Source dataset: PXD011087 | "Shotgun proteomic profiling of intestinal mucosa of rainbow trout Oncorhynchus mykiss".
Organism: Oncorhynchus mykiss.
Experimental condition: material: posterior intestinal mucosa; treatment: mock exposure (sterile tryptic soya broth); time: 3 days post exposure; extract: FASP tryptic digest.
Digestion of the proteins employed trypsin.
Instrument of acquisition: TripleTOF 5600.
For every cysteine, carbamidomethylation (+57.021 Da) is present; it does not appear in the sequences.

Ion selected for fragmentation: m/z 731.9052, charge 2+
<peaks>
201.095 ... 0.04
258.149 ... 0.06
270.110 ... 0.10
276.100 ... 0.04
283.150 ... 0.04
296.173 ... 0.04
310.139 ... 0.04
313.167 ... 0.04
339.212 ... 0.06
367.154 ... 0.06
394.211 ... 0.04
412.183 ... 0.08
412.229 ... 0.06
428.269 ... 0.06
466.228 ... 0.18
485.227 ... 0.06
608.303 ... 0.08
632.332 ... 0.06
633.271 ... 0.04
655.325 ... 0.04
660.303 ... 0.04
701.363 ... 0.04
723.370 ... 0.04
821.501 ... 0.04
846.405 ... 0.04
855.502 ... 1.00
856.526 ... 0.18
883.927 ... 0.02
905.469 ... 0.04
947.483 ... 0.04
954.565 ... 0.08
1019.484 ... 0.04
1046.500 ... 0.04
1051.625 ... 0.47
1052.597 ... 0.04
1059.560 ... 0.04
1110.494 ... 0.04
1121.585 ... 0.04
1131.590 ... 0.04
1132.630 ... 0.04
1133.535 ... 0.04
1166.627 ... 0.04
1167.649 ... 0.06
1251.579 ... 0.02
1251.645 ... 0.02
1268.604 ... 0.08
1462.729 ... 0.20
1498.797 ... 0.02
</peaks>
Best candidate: AAGPDPVPSQVLVGR (tentative, 60%)
Identified fragments:
| m/z | ion |
|---|---|
| 270.110 | GPD internal |
| 310.139 | PDP internal |
| 412.183 | b5 |
| 608.303 | b7 |
| 855.502 | y8 |
| 954.565 | y9 |
| 1051.625 | y10 |